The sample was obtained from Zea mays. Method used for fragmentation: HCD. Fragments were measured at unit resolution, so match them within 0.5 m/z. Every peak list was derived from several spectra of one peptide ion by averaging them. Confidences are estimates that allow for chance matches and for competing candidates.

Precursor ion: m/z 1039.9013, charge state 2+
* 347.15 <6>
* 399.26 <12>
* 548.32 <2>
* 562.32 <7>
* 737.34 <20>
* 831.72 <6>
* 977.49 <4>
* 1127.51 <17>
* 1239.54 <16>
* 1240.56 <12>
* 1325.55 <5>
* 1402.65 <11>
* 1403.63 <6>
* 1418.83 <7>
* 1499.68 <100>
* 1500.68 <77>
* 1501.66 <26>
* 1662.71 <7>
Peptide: SEEAYPYLMEEGDC[Carbamidomethyl]DDR
Probability: 0.90
Modifications: carbamidomethylation on C14; Formula: C85H123N21O36S2; Explained intensity: 84%; Bonds covered: 5 of 16
Fragment assignments:
* 1499.68 = y(12)
* 1500.68 = y(12) iso1
* 737.34 = y(6)
* 1239.54 = y(10)
* 399.26 = b(4)-H2O
* 1240.56 = y(10) iso1
* 1402.65 = y(11)
* 1662.71 = y(13)
* 562.32 = b(5)-H2O
* 831.72 = y(13)²⁺
* 1403.63 = y(11) iso1
* 1325.55 = b(11)-NH3
* 977.49 = y(8)-H2O
* 548.32 = y(4)-NH3